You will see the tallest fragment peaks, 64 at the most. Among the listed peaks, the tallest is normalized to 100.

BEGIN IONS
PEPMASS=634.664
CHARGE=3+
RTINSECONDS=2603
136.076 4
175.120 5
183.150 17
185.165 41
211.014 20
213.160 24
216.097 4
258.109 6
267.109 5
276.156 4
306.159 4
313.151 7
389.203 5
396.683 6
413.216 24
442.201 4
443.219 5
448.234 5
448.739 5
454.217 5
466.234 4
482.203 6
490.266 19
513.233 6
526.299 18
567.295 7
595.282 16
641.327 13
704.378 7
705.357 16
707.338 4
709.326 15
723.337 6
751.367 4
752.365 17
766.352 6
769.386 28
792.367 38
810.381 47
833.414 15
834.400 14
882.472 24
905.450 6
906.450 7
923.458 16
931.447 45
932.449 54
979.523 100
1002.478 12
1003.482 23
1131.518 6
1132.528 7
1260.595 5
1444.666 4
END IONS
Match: GDTAHLNTLPLQDLHEK
Certainty: almost certain, 99%
Modified residues: none
Formula: C82H132N24O28
Monoisotopic mass: 1900.9643 Da
Backbone bonds with an ion: 11 of 16
Source protein: aminomethyltransferase (gcvT, Q578L1)
Location: 2-18
Species: Brucella abortus
Peak labels: 216.097 int(NT), 267.109 int(HE), 276.156 y(2), 396.683 b(8)-18^2, 413.216 y(3), 482.203 b(5), 490.266 y(8)^2, 526.299 y(4), 595.282 b(6), 641.327 y(5), 704.378 int(PLQDLH), 709.326 b(7), 751.367 y(6)-18, 752.365 y(6)-17, 769.386 y(6), 792.367 b(8)-18, 810.381 b(8), 882.472 y(7), 905.450 b(9)-18, 906.450 b(9)-18 isotope, 923.458 b(9), 979.523 y(8), 1003.482 b(10)-17
Another precursor seems to contribute: VLEDPSQEAPEYVHMR (3+), giving 175.120 y(1), 213.160 b(2), 306.159 y(2), 443.219 y(3), 834.400 y(6), 931.447 y(7), 1002.478 y(8)

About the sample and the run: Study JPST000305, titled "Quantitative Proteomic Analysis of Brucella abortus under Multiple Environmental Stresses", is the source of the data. The sample comes from Brucella abortus. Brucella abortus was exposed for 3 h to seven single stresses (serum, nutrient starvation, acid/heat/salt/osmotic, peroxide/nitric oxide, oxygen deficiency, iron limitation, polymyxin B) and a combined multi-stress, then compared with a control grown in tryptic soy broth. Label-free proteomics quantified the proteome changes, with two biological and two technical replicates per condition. Sample conditions: strain: 104-M; material: cells. Digestion of the proteins employed trypsin. Spectrometer: Q Exactive.